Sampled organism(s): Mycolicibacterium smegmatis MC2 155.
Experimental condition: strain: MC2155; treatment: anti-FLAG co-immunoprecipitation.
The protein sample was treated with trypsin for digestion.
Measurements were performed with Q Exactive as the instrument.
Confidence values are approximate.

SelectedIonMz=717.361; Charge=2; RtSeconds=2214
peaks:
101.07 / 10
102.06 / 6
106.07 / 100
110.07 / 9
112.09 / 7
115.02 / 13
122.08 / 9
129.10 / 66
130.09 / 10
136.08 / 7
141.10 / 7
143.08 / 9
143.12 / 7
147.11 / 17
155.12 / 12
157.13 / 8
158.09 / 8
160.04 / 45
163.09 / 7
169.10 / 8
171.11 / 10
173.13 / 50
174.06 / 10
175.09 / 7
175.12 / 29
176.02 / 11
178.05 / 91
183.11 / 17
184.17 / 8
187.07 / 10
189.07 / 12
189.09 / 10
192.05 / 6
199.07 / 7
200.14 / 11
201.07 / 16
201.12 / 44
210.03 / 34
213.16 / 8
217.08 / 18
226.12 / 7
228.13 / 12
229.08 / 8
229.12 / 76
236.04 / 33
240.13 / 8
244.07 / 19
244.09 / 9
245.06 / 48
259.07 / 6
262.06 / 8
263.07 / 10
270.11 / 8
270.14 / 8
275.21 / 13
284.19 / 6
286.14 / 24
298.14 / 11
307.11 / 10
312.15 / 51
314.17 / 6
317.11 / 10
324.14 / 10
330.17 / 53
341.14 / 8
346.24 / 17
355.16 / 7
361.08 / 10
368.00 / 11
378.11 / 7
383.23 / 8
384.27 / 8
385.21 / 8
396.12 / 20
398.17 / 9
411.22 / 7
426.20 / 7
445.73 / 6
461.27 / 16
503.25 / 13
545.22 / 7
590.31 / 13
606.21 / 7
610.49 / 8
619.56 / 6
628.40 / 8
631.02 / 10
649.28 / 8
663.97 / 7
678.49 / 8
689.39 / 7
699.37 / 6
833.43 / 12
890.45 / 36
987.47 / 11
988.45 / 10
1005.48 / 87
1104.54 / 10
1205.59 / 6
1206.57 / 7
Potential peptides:
  LDTVN(+0.98)GGSVEDAKK | almost certain, 99%
Molecular formula: C59H100N16O25 | Theoretical neutral mass: 1432.7046 Da | Explained intensity: 36% | Protein: Transcription termination factor Rho (rho, I7G6F1) | Protein positions: 377-390
Fragment assignments: 147.11: y1, 275.21: y2, 346.24: y3, 461.27: y4, 590.31: y5, 689.39: y6, 833.43: y8, 890.45: y9, 445.73: y9++, 1005.48: y10, 503.25: y10++, 1104.54: y11, 1205.59: y12, 229.12: b2, 330.17: b3, 129.10: y1-H2O, 130.09: y1-NH3, 987.47: y10-H2O, 988.45: y10-NH3, 312.15: b3-H2O, 411.22: b4-H2O, 201.12: a2, 317.11: internal-N(+0.98)GGS, 102.06: imm E